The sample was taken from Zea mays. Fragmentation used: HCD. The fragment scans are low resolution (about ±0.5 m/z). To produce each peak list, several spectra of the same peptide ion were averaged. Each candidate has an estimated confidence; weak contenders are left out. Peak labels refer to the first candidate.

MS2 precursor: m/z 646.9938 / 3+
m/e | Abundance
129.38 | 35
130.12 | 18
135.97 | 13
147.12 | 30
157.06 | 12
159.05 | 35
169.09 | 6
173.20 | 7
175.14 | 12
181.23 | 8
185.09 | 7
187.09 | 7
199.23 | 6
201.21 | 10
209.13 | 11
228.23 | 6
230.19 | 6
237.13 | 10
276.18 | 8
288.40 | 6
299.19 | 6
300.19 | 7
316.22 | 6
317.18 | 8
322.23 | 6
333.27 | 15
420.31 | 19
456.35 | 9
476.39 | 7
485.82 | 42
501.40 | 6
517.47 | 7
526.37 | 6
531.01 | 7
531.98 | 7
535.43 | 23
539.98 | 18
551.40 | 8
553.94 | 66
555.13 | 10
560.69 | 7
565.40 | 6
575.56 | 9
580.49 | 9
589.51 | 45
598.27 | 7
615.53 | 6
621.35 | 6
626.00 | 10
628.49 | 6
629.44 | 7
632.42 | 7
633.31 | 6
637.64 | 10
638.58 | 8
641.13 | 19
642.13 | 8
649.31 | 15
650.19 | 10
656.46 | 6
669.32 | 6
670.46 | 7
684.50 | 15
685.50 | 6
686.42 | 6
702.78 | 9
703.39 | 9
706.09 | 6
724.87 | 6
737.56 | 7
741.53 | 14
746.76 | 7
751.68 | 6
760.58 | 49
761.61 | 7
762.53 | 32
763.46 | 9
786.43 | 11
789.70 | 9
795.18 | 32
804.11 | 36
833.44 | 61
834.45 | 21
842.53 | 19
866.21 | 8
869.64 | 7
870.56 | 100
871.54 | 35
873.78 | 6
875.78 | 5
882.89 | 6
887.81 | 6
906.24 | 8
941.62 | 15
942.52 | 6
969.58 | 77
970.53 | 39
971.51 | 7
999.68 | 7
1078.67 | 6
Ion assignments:
y1: 147.12
y2: 333.27
y3: 420.31
y5: 649.31
y6: 762.53
y7: 833.44
y11^2+: 628.49
b2: 185.09
b3: 300.19
b4: 456.35
b6: 684.50
b7: 741.53
b8: 870.56
b9: 969.58
b10^2+: 553.94
b11^2+: 589.51
b13^2+: 702.78
b14^2+: 760.58
b15^2+: 804.11
y1-17: 130.12
b11-18^2+: 580.49
b15-18^2+: 795.18
a2: 157.06
y4 or y9^2+: 535.43
precursor-18^3+: 641.13
W immonium: 159.05
b6 13C: 685.50
y6 13C: 763.46
y7 13C: 834.45
b8 13C: 871.54
Candidates, best first:
1) ALDRVEGEVHALNDSWK [near certain]
Modifications: none; Monoisotopic mass: 1937.9595 Da; Matched intensity: 57%; Bond coverage: 14 of 16; Order not fixed by the main ion series: A1-L2, V5-E6